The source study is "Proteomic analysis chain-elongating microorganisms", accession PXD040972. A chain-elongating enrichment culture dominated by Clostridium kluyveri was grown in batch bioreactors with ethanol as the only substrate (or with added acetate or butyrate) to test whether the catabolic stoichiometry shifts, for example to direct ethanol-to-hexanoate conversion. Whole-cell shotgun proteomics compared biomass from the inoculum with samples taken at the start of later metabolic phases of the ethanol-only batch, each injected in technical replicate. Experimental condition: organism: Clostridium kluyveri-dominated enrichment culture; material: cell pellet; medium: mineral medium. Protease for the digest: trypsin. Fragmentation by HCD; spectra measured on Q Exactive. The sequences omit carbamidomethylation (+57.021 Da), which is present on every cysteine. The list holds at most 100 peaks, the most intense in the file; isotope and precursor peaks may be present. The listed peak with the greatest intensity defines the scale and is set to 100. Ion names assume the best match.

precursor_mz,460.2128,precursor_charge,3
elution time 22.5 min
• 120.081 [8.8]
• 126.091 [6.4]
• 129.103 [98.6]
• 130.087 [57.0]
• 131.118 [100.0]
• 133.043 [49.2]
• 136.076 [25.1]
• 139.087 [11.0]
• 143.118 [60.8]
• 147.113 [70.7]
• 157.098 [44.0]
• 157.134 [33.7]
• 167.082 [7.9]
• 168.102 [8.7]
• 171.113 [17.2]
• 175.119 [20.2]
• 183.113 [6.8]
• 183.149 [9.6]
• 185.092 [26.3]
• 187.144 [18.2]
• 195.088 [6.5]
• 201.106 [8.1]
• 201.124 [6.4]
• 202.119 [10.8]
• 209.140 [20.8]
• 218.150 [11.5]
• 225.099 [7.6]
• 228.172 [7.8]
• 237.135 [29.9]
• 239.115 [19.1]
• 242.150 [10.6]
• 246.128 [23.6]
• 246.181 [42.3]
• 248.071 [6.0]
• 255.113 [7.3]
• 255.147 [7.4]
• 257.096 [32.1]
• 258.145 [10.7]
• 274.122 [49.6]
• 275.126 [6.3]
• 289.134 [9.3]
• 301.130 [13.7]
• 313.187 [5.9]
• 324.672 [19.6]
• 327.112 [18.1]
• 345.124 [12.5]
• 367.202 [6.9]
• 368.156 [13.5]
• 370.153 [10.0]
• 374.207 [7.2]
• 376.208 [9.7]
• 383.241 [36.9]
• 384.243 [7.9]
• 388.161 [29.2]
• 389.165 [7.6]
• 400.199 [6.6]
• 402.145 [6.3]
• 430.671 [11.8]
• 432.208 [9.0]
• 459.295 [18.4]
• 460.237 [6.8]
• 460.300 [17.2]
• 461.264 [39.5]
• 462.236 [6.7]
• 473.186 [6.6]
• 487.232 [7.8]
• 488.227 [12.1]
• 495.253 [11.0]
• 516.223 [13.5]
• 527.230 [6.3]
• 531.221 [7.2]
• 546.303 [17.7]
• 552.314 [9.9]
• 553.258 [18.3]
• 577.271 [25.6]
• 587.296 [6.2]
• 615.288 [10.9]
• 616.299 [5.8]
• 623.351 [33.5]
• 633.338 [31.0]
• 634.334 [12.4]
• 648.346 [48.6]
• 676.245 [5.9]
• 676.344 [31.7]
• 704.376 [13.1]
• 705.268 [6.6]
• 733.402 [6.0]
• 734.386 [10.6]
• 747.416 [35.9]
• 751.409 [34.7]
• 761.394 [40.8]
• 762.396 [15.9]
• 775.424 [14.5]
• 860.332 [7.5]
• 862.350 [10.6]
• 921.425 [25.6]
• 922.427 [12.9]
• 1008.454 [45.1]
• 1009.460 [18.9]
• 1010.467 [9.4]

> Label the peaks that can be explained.
147.11 (y1 +K) | 246.18 (y2 +V) | 383.24 (y3 +H) | 546.30 (y4 +Y) | 633.34 (y5 +S) | 704.38 (y6 +A) | 761.39 (y7 +G) | 921.43 (y8 +C) | 1008.45 (y9 +S) | 553.26 (y10 2+ +P) | 274.12 (b2 +IC) | 129.10 (y1-H2O) | 130.09 (y1-NH3) | 228.17 (y2-H2O) | 246.13 (a2) | 327.11 (internal CPS-H2O) | 345.12 (internal CPS) | 370.15 (internal SYH-H2O) | 388.16 (internal SYH) | 400.20 (internal YHV) | 402.15 (internal PSCG) | 487.23 (internal SYHV) | 133.04 (C(cam) immonium) | 136.08 (Y immonium) | 275.13 (b2 iso1) | 384.24 (y3 iso1) | 389.17 (internal SYH iso1) | 762.40 (y7 iso1) | 922.43 (y8 iso1) | 1009.46 (y9 iso1) | 1010.47 (y9 iso2)

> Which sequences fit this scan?
ICPSCGASYHVK
Certainty: 99%
Competing matches: -

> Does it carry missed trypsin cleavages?
No missed sites.